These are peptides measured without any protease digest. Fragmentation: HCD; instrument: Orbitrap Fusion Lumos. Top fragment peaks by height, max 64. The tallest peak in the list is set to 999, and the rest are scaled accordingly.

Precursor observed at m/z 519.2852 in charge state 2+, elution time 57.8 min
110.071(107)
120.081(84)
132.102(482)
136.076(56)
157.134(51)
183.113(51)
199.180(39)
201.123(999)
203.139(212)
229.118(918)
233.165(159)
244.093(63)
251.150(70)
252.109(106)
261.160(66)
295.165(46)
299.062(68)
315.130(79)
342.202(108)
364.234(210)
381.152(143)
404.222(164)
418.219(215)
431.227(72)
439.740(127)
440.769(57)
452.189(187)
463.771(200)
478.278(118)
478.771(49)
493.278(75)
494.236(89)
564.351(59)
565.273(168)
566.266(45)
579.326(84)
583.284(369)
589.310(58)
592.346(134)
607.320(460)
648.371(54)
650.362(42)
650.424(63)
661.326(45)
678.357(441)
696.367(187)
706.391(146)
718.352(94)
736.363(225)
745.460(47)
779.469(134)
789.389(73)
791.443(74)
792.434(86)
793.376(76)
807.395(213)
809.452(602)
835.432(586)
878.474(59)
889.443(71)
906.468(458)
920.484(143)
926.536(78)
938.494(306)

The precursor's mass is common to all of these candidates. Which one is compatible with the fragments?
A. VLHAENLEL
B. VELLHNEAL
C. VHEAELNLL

Select B (VELLHNEAL). Ion matches (b and y): 3 for A, 13 for B and 5 for C.

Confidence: secure
Annotated peaks: a(2) (201.12); b(2) (229.12); y(7) (809.45); b(7) (835.43); y(1) (132.10); b(8) (906.47); y(6)-H2O (678.36); y(5) (583.28); y(8) (938.49); b(7)++ (418.22); y(2) (203.14); internal-LLH (364.23); internal-HNEA (452.19); y(6) (696.37); y(5)-H2O (565.27); b(6) (706.39); internal-HNE (381.15); y(8)-H2O (920.48); b(5) (592.35); internal-LLHN (478.28); b(3) (342.20); Imm-H (110.07); internal-HN (252.11); internal-LHNE (494.24); internal-NEA (315.13); internal-ELLH (493.28); y(7)-H2O (791.44); b(8)-NH3 (889.44); internal-LH (251.15); internal-NE (244.09); a(5) (564.35); a(8) (878.47)